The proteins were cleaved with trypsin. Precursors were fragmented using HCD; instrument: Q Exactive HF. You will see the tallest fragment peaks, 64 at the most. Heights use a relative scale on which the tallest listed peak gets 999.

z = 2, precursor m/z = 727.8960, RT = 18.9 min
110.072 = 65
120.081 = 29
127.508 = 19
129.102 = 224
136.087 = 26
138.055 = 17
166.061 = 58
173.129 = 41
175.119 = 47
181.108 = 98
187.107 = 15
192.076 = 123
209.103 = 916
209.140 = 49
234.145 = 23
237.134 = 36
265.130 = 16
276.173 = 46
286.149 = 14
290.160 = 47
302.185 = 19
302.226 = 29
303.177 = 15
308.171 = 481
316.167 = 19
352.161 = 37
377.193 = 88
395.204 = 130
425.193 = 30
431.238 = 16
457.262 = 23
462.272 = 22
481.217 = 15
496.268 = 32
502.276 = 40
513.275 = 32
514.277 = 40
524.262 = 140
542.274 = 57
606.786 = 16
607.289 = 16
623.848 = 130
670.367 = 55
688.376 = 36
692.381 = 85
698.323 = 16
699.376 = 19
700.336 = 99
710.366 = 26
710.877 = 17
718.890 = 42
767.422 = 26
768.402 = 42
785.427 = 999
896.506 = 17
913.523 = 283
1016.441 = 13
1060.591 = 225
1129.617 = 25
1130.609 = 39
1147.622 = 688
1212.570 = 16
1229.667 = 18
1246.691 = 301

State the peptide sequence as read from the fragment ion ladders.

In neutral form, the 2+ precursor at m/z 727.8960 has a mass of 1453.777 Da.

Take water plus a proton (19.018) as the start and read the y series from the C-terminus:
y1 175.119: +156.101 = R
y2 303.177: +128.058 = Q
y3 431.238: +128.061 = Q
y4 502.276: +71.038 = A
y6 688.376: +186.100 = possibly S + V
y7 785.427: +97.051 = P
y8 913.523: +128.096 = K
y9 1060.591: +147.068 = F
y10 1147.622: +87.031 = S
y11 1246.691: +99.069 = V
Delta mass, final y ion to intact peptide (MH+): 208.09 = possibly A + H

For the b series, read from the N-terminus and start from a proton (1.007):
b2 209.103: +208.096 = possibly A + H
b3 308.171: +99.068 = V
b4 395.204: +87.033 = S
b5 542.274: +147.070 = F
b6 670.367: +128.093 = K
b7 767.422: +97.055 = P

The steps fix {208.096}VSFKP{186.100}AQQR, where a mass stands for residues that they leave open.

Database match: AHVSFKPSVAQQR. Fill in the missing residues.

Gap 208.096 -> AH (208.096)
Gap 186.100 -> SV (186.100)
Its calculated mass is 1453.779 Da, and the precursor gives 1453.777.

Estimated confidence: very strong
Marked peaks: 110.072 is Imm-H, 120.081 is Imm-F, 175.119 is y_1, 181.108 is a_2, 187.107 is int VS, 209.103 is b_2, 209.140 is int HV-CO, 237.134 is int HV, 276.173 is int FK, 286.149 is y_2-NH3, 290.160 is b_3-H2O, 303.177 is y_2, 308.171 is b_3, 377.193 is b_4-H2O, 395.204 is b_4, 431.238 is y_3, 457.262 is y_8(2+), 462.272 is int VSFK, 502.276 is y_4, 514.277 is a_5, 524.262 is b_5-H2O, 542.274 is b_5, 623.848 is y_11(2+), 670.367 is b_6, 688.376 is y_6, 692.381 is y_12(2+), 718.890 is parent-H2O(2+), 767.422 is b_7, 768.402 is y_7-NH3, 785.427 is y_7, 913.523 is y_8, 1060.591 is y_9, 1129.617 is y_10-H2O, 1147.622 is y_10, 1229.667 is y_11-NH3, 1246.691 is y_11